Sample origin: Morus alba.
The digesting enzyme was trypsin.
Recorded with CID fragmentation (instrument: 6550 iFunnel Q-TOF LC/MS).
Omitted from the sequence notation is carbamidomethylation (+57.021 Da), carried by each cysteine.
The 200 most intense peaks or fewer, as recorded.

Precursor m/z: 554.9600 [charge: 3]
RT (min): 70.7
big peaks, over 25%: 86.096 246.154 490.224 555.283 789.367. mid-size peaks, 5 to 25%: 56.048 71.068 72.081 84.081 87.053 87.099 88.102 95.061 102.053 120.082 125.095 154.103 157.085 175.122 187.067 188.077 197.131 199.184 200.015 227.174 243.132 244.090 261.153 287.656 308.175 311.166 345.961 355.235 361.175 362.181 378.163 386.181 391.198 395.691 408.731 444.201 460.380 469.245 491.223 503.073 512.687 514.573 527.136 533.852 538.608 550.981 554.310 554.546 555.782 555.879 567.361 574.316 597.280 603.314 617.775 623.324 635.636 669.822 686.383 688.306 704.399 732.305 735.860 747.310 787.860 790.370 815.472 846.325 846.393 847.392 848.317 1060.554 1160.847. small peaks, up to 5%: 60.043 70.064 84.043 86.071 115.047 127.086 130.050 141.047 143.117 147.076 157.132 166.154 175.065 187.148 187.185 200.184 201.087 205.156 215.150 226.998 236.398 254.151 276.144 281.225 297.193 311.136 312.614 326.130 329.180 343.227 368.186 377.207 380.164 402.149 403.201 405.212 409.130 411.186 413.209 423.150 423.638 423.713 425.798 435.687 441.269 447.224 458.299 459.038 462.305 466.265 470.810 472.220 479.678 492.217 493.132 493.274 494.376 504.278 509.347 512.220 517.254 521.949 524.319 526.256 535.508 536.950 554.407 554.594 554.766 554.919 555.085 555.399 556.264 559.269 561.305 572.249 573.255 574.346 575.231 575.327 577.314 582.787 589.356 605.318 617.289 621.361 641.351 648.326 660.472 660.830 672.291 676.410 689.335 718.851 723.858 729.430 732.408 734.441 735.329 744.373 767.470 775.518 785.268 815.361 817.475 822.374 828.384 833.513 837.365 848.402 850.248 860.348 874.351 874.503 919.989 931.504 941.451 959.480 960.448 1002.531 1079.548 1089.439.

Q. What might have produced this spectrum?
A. ILVYGASLGGEIEDAR
Match confidence: 99%
Not ruled out: n/a

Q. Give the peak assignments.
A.
72.081 → V immonium
84.043 → E-H2O immonium
86.096 → L/I immonium
87.099 → L/I immonium iso1
102.053 → E immonium
175.122 → y1
199.184 → a2
227.174 → b2
244.090 → internal GGE
246.154 → y2
329.180 → internal GASL
361.175 → y3
386.181 → y7-H2O²⁺
391.198 → internal VYGA
472.220 → y4-H2O
490.224 → y4
491.223 → y4 iso1
559.269 → y11²⁺
603.314 → y5
686.383 → b7-H2O
704.399 → b7
718.851 → y14²⁺
789.367 → y7
790.370 → y7 iso1
817.475 → b8
828.384 → y8-H2O
846.393 → y8
847.392 → y8 iso1
848.402 → y8 iso2
874.503 → b9
931.504 → b10
941.451 → y9-H2O
959.480 → y9
1060.554 → b11

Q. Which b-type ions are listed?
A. b2, b7, b8, b9, b10 and b11.

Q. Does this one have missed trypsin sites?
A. Zero missed sites.